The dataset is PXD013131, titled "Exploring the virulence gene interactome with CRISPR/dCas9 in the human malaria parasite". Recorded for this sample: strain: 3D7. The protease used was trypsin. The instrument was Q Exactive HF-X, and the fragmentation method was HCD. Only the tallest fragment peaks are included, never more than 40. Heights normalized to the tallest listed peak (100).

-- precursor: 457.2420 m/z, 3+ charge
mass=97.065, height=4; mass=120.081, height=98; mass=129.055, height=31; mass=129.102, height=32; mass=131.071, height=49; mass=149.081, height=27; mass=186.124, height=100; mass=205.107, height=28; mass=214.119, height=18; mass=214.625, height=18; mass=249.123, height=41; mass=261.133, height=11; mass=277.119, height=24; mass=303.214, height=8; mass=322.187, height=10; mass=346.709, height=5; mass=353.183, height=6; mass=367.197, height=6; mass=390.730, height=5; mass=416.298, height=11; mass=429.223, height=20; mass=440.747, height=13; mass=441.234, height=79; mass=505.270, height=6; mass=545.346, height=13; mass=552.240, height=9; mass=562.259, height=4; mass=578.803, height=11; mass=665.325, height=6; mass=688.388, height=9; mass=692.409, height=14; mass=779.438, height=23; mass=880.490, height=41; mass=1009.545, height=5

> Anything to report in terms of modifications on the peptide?
No, none to report.

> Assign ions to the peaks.
303.214 -> y2 +KR; 416.298 -> y3 +L; 545.346 -> y4 +E; 692.409 -> y5 +F; 346.709 -> y5++; 779.438 -> y6 +S; 880.490 -> y7 +T; 440.747 -> y7++; 505.270 -> y8++ +E; 578.803 -> y9++ +F; 214.119 -> b2 +NV; 186.124 -> a2; 249.123 -> internal FE-CO; 277.119 -> internal FE; 120.081 -> Imm-F

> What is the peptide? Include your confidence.
NVFETSFELKR
Confidence in the match: 99%
Alternative assignments: none

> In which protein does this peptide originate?
Signal peptidase complex subunit 2 (SPC25, Q9NFA0), residues 137 to 147.

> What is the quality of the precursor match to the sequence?
The m/z calculates to 457.2419, so the error is +0.3 ppm.

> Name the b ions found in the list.
b2.